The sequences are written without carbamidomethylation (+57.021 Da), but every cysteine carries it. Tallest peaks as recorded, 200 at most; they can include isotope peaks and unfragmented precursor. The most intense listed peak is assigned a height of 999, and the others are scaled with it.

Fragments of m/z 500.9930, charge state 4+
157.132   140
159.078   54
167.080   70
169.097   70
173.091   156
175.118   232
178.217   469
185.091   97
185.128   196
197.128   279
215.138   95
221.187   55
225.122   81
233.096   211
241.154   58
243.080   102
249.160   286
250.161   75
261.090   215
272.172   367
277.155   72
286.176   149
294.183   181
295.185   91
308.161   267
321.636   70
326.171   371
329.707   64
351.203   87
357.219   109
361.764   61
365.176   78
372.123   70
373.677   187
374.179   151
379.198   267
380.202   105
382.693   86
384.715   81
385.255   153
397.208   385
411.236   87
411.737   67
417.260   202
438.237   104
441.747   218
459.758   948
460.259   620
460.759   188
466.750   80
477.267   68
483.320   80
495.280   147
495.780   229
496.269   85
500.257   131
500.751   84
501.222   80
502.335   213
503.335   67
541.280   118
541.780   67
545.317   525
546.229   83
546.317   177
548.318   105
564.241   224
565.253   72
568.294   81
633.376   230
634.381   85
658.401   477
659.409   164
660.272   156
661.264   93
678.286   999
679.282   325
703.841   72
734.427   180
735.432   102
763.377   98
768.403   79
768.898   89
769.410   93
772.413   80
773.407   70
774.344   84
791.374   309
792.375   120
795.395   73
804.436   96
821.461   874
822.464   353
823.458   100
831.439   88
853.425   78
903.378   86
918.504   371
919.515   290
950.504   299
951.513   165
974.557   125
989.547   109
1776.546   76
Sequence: ERYDNLEMEYLQK[GG]R
Probability: 99%
Other contenders: none in contention
PTMs: a diglycine remnant of ubiquitin on K13; Molecular formula: C85H133N25O29S; Explained intensity: 34%; Cleavages seen: 10 of 13; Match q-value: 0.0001; Measured neutral mass: 1999.943 Da; Order not shown by the fragments: E1-D4
Peak annotations: y1 at 175.12, y2 at 417.26, y3 at 545.32, y4 at 658.40, y4++ at 329.71, y5 at 821.46, y5++ at 411.24, y6 at 950.50, y7++ at 541.28, b4 at 564.24, b5 at 678.29, b6 at 791.37, y5-NH3 at 804.44, y6-H2O++ at 466.75, b4-H2O at 546.23, b5-H2O at 660.27, b5-NH3 at 661.26, b6-NH3 at 774.34, b7-NH3 at 903.38, a6 at 763.38, y5++ isotope at 411.74, y7++ isotope at 541.78, y3 isotope at 546.32, y4 isotope at 659.41, b6 isotope at 792.38, y5 isotope at 822.46, y6 isotope at 951.51

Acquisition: The biological source of the sample is Homo sapiens. Sample conditions: strain: HEK293T; material: cells; genotype: mysterin RING finger and RZ finger mutant (H4014N/H4509A) overexpression; extract: K-ε-GG ubiquitin remnant peptide enrichment. Digestion: trypsin. Fragmentation by HCD; spectra measured on Orbitrap Fusion Lumos.